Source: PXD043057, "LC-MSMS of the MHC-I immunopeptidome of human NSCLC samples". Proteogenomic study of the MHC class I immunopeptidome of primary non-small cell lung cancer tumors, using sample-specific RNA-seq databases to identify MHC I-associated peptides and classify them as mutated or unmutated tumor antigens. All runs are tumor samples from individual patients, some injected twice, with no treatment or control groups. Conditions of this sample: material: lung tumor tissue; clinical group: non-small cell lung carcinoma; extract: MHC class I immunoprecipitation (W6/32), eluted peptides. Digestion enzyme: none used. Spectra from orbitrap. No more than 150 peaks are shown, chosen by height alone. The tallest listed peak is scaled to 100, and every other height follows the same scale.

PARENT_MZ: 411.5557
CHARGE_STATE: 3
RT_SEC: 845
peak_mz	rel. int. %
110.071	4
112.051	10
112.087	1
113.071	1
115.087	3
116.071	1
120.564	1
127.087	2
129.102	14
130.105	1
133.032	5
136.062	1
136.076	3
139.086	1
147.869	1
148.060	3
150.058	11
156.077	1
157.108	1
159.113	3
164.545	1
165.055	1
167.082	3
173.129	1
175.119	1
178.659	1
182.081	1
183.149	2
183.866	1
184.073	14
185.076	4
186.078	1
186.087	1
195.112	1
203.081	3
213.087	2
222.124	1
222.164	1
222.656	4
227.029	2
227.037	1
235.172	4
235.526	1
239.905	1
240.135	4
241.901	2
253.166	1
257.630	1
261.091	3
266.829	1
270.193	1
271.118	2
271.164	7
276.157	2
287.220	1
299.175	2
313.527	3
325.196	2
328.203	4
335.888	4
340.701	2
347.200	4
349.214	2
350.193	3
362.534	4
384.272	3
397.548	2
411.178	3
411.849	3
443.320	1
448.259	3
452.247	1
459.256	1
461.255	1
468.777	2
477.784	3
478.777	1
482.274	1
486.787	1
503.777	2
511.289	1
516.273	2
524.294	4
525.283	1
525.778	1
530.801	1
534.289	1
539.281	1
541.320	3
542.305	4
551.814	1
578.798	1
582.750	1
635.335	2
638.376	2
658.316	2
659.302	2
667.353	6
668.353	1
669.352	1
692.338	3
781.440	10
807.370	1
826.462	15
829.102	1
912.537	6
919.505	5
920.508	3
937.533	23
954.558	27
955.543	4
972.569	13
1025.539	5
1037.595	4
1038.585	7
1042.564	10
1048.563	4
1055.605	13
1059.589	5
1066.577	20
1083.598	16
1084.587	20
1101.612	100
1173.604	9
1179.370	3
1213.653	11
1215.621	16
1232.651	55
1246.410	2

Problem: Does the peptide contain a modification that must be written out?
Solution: No.

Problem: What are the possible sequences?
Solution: RLRDREKEM [very strong, 99%]

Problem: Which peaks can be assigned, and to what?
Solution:
  1232.651 parent
  954.558 b7
  937.533 b7-NH3
  1066.577 b8-NH3
  1083.598 b8
  826.462 b6
  1055.605 a8
  150.058 y1
  271.164 b4(2+)
  542.305 b8(2+)
  524.294 b4-NH3
  541.320 b4
  477.784 b7(2+)
  261.091 y2-H2O
  692.338 y5
  340.701 b5-NH3(2+)
  127.087 b2-NH3(2+)
  349.214 b5(2+)
  468.777 b7-H2O(2+)
  253.166 b2-NH3
  807.370 y6
  270.193 b2
  112.087 imm R-NH3

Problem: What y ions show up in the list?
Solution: y1, y5 and y6.

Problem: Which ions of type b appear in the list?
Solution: b2, b4, b5, b6, b7 and b8.

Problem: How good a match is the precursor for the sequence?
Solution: -0.2 ppm, based on a calculated m/z of 411.5558.

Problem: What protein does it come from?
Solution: RNA-binding protein 25 (RBM25, P49756), residues 521 to 529.